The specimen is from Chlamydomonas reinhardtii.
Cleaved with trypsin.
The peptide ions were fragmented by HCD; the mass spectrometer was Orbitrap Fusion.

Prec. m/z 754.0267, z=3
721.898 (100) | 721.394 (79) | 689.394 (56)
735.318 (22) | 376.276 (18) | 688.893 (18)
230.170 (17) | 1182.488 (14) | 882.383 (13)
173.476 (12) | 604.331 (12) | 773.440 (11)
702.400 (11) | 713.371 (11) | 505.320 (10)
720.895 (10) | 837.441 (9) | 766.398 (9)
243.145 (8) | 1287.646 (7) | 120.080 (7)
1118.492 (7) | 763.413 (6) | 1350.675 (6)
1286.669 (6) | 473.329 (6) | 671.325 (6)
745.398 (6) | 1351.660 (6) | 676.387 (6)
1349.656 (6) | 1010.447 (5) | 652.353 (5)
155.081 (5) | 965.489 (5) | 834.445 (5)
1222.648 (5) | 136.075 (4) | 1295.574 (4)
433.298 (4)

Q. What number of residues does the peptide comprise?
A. The peptide has 15 residues.

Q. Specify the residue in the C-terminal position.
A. K, lysine.

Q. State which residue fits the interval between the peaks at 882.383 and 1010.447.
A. It works out to 128.064, which fits glutamine (Q) (residue mass 128.059).

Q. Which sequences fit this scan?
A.
  (tmt)-DM(ox)QDFQGDLQANM(ox)EK(tmt) (prob. 99%)

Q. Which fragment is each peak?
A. imm F at 120.080; intact tag at 230.170; y1 at 376.276; y2 at 505.320; y3 at 652.353; b4-CH4SO at 671.325; y4-CH4SO at 702.400; b4 at 735.318; y4 at 766.398; y5-CH4SO at 773.440; y5 at 837.441; b5 at 882.383; y6 at 965.489; b6 at 1010.447; b8-CH4SO at 1118.492; b8 at 1182.488; b9 at 1295.574

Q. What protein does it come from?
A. EF-hand domain-containing protein (CHLRE_17g718900v5, A0A2K3CQ62), residues 814 to 828.